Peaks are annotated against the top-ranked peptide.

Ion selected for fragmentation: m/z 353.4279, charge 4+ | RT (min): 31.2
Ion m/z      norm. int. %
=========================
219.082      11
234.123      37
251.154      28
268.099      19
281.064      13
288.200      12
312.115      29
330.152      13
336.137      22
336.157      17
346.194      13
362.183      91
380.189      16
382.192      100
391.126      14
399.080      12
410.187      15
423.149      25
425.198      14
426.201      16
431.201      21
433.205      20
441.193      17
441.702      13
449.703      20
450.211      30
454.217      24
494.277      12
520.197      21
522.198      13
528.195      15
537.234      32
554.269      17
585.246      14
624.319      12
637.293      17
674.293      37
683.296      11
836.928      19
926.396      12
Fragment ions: 251.154 b2, 382.192 b3, 391.126 internal C[+71.0371]ES, 425.198 internal LHC[+71.0371], 433.205 y10+++, 449.703 y7-H2O++, 537.234 y4, 624.319 b5, 674.293 y5
Candidates, best first: {"LHMLELHC[+71.0371]ESK": 0.99}
Elemental formula: C60H99N17O18S2
Mass error: +2.1 ppm
Matched intensity: 31%
Bond coverage: 6 of 10
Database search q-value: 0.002
Source protein: Neural cell adhesion molecule L1-like protein (CHL1, O00533)
Location: 529-539
Observed mass: 1409.682 Da

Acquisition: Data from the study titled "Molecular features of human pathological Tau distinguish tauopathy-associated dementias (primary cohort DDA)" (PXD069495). Sample organism: Homo sapiens. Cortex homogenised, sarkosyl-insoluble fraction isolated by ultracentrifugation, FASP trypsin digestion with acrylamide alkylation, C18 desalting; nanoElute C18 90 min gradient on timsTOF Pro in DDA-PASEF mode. Sample details: material: cerebral cortex; clinical group: chronic traumatic encephalopathy; extract: sarkosyl-insoluble fraction. Digestion protease: trypsin. The peptides were measured on timsTOF Pro.